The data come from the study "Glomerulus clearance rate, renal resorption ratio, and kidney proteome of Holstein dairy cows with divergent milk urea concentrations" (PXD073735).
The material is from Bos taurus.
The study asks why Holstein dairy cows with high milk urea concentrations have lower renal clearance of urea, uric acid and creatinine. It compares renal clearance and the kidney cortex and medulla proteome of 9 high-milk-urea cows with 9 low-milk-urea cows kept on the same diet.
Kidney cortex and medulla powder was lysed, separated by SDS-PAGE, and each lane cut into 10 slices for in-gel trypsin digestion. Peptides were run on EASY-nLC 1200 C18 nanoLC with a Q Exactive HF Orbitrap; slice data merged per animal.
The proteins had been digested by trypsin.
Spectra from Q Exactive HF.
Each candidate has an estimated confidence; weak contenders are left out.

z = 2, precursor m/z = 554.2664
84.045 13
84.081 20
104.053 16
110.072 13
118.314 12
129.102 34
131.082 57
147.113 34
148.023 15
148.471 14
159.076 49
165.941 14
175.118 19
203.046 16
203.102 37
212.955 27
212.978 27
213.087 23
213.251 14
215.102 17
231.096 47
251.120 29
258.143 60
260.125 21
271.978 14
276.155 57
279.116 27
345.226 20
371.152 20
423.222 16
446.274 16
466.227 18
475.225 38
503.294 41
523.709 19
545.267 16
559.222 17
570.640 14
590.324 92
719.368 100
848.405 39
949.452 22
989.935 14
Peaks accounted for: 175.118 [y1+ +R]; 345.226 [y3+ +GI]; 446.274 [y4+ +T]; 503.294 [y5+ +G]; 590.324 [y6+ +S]; 719.368 [y7+ +Q(deam)]; 848.405 [y8+ +E]; 949.452 [y9+ +T]; 475.225 [y9++]; 159.076 [b2+ +SA]; 260.125 [b3+ +T]; 466.227 [y9-H2O++]; 371.152 [b4-H2O+]; 131.082 [a2+]; 545.267 [precursor-H2O++]; 203.102 [int. TE-CO]; 213.087 [int. TE-H2O]; 231.096 [int. TE]; 84.045 [E-H2O immonium]
First choice: SATEQ(deam)SGTGIR - 0.99
Modified residues: deamidation on Q5
Mass error: -1.9 ppm
Matched intensity: 56%
From protein: Apoptosis-inducing factor 1, mitochondrial (AIFM1, A0AAA9SP56)
Protein's organism: Bos taurus